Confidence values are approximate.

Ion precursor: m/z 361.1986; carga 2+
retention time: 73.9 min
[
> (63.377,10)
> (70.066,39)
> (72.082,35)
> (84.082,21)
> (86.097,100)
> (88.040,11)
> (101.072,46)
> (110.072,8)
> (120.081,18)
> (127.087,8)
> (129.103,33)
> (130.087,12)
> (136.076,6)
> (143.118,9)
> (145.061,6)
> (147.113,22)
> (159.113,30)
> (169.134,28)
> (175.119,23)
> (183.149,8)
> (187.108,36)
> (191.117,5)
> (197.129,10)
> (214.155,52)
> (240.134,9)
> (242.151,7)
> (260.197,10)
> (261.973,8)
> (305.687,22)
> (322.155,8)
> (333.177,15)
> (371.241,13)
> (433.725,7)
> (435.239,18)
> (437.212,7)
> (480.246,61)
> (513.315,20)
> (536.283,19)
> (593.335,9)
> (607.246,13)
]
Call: AAVFDAK [moderate, 70%]; else other [very low, 30%]
Measured neutral mass: 720.383 Da
Fragment ions: y4 (480.246); a3 (214.155); immonium V (72.082); y1-H2O (129.103); y1 (147.113); immonium K-NH3 (84.082); immonium F (120.081); y3 (333.177); y1-NH3 (130.087); immonium D (88.040); b3 (242.151)

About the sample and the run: Conditions of this sample: organism: Synechococcus; treatment: cyanophage infection. Protease: trypsin. Note that the data were acquired on Q Exactive with HCD fragmentation.